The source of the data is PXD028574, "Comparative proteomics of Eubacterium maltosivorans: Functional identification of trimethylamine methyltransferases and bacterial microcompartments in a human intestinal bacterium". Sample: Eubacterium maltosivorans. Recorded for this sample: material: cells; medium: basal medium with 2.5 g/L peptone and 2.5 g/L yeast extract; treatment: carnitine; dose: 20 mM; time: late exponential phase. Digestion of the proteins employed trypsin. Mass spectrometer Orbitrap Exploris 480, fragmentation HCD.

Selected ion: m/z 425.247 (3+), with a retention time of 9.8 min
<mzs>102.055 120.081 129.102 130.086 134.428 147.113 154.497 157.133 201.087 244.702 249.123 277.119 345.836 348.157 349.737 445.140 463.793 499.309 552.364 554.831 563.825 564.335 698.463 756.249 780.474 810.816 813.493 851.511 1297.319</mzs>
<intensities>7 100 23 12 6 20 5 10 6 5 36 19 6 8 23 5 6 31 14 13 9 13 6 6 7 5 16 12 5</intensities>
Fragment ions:
147.11 y1
698.46 y6
349.74 y6(2+)
813.49 y7
463.79 y8(2+)
499.31 y9(2+)
563.83 y10(2+)
277.12 b2
348.16 b3
129.10 y1-H2O
130.09 y1-NH3
554.83 y10-H2O(2+)
249.12 a2
201.09 int EA
102.06 imm E
120.08 imm F
Sequence: FEALDARPVKK
Probability correct: 99%
Chemical formula: C58H96N16O16; Calculated monoisotopic mass: 1272.7190 Da; Intensity explained: 77%; Bonds covered: 6 of 10; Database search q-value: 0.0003; From protein: Propanediol dehydratase large subunit PduC (pduC, A0A4P9C890); Residues: 6-16; Neutral mass: 1272.719 Da; Residues the ladder does not order: A6-K10